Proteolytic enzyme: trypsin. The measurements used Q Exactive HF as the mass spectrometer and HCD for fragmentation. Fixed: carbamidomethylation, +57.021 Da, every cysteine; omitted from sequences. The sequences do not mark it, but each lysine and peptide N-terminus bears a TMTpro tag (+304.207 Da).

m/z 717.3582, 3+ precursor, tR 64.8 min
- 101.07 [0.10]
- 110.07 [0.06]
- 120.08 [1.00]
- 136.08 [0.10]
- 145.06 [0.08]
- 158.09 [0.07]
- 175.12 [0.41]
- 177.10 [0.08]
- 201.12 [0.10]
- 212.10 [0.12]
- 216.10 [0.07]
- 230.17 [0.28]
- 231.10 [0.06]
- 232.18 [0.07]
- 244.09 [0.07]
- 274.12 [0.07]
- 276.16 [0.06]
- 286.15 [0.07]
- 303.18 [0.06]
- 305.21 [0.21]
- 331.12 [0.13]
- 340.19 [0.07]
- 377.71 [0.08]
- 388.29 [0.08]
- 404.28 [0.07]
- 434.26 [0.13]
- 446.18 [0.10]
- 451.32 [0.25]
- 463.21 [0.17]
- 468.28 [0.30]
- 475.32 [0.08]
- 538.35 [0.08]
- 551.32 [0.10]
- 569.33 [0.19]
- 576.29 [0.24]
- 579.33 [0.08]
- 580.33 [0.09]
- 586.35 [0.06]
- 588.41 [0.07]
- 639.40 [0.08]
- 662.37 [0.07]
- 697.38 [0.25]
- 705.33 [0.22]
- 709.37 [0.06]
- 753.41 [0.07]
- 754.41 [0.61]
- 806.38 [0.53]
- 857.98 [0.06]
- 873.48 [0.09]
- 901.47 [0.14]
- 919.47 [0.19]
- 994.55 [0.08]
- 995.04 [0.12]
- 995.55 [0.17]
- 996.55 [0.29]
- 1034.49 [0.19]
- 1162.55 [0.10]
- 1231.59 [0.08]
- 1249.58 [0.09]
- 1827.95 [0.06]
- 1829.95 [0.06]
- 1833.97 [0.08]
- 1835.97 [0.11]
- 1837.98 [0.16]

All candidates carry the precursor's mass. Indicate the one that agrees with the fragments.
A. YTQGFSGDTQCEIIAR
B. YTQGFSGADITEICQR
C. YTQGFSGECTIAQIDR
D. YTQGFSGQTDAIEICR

Option B.

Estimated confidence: confident
Annotation:
101.07	imm(Q)
120.08	imm(F)
136.08	imm(Y)
145.06	internal SG
158.09	y1-NH3
175.12	y1
216.10	internal SGA
231.10	internal TE
244.09	internal GAD
274.12	internal IC
286.15	y2-NH3
303.18	y2
305.21	whole tag
331.12	internal SGAD
446.18	y3-NH3
463.21	y3
468.28	b1
551.32	b2-H2O
569.33	b2
576.29	y4
697.38	b3
705.33	y5
754.41	b4
806.38	y6
873.48	a5
901.47	b5
919.47	y7
1034.49	y8
1162.55	y10
1231.59	b9
1249.58	y11